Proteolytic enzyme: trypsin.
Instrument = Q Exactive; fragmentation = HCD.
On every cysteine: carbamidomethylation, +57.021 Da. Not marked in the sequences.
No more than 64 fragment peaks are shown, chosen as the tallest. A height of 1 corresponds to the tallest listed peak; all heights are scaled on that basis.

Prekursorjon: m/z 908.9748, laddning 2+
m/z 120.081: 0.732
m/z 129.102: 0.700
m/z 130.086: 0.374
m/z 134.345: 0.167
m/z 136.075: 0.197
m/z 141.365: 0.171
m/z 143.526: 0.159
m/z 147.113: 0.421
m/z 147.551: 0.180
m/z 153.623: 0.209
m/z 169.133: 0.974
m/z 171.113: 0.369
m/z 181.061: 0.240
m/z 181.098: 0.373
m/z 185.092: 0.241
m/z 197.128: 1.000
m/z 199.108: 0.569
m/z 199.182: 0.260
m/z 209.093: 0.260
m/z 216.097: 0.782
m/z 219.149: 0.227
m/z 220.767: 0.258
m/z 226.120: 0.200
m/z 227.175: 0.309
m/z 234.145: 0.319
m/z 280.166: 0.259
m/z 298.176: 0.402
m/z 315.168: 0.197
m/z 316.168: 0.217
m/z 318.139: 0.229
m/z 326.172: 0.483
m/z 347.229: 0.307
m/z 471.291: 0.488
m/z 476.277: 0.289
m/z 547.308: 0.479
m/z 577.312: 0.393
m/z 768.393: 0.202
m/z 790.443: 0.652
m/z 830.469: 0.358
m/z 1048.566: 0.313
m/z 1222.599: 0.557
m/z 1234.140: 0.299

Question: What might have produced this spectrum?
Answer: VPTPTVSCTDLVAELSK
Confidence in the match: near certain

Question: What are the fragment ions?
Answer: 147.113 y1 +K, 234.145 y2 +S, 347.229 y3 +L, 476.277 y4 +E, 547.308 y5 +A, 1222.599 y11, 197.128 b2 +VP, 298.176 b3 +T, 129.102 y1-H2O, 130.086 y1-NH3, 280.166 b3-H2O, 169.133 a2

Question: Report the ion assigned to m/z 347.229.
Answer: Peak at m/z 347.229, assigned y3: the last 3 residues (LSK), charge 1+.

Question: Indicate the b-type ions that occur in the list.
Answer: b2 and b3.

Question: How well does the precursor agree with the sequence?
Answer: The computed m/z is 908.9717; the error is therefore +3.4 ppm.

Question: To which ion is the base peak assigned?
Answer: m/z: 197.128 | Ion: b2 | Description: the first 2 residues (VP), charge 1+